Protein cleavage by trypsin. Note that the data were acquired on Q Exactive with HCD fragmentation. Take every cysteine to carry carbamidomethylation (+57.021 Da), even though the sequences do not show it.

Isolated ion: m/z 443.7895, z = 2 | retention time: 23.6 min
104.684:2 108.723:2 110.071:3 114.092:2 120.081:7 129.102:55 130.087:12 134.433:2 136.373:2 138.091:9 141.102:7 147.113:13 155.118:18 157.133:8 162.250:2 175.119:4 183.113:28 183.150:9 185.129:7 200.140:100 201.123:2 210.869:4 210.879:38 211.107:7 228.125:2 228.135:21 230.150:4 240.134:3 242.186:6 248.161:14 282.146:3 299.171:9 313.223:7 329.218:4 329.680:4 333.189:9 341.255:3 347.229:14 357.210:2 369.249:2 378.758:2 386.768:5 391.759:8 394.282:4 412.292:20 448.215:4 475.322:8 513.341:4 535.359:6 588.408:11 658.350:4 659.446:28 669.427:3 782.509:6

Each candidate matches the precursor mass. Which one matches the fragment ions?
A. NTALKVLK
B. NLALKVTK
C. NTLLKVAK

B: NLALKVTK.

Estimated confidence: secure, 99%
Labelled peaks:
m/z 129.10: y1-H2O
m/z 130.09: y1-NH3
m/z 147.11: y1
m/z 157.13: internal LA-CO
m/z 183.11: internal VT-H2O
m/z 185.13: internal LA
m/z 200.14: a2
m/z 201.12: internal VT
m/z 211.11: b2-NH3
m/z 228.14: b2
m/z 230.15: y2-H2O
m/z 242.19: internal LK
m/z 248.16: y2
m/z 282.15: b3-NH3
m/z 299.17: b3
m/z 313.22: internal ALK
m/z 329.22: y3-H2O
m/z 341.26: internal LKV
m/z 347.23: y3
m/z 386.77: y7(2+)
m/z 412.29: internal ALKV
m/z 475.32: y4
m/z 588.41: y5
m/z 659.45: y6